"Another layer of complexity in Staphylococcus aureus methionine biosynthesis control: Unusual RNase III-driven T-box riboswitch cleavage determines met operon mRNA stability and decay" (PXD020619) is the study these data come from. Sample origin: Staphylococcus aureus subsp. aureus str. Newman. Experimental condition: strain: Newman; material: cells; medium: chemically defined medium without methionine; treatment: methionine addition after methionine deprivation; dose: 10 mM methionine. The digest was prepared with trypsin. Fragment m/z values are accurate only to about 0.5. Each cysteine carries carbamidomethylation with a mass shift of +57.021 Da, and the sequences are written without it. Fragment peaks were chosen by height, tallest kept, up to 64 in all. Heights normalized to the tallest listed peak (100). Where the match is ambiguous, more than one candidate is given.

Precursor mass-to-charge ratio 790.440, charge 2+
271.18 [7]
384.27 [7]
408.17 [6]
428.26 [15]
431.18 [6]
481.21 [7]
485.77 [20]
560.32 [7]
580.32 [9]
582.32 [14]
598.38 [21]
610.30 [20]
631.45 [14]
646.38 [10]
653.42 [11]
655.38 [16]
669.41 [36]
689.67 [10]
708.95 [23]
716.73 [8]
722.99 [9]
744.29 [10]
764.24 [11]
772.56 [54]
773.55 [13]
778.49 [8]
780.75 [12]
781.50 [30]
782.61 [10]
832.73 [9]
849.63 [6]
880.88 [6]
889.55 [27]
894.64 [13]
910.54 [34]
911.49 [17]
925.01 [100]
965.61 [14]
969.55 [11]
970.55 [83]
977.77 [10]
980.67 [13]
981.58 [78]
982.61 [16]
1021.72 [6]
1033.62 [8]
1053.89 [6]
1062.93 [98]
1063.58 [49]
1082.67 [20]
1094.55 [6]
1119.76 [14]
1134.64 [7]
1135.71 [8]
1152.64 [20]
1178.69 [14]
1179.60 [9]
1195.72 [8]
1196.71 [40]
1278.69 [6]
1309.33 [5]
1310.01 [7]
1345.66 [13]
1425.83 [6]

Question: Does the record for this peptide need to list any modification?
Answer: Yes, specifically a heavy SILAC label on K16.

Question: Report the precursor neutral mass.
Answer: 1578.865 Da, obtained as 2 × (m/z − 1.00728).

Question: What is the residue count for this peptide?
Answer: The peptide is 16 residues long.

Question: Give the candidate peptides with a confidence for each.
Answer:
  GNVLNTAQIAGIMAAK[Label:13C(6)15N(2)]	0.99

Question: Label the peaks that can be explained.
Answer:
mz,ion
981.58,y10
1196.71,y12
669.41,y7
910.54,y9
781.50,precursor-H2O²⁺
598.38,y6
1082.67,y11
1152.64,b12
655.38,y13²⁺
428.26,y4
965.61,b10-NH3
582.32,b6-NH3
1178.69,y12-H2O
653.42,b7-NH3
646.38,y13-H2O²⁺
580.32,y6-H2O
1135.71,b12-NH3
271.18,b3
1134.64,b12-H2O
481.21,b5-NH3
384.27,b4
1021.72,b11-H2O
1425.83,b15

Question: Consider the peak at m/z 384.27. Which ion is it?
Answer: The peak at m/z 384.27 belongs to b4, i.e. the first 4 residues (GNVL), charge 1+.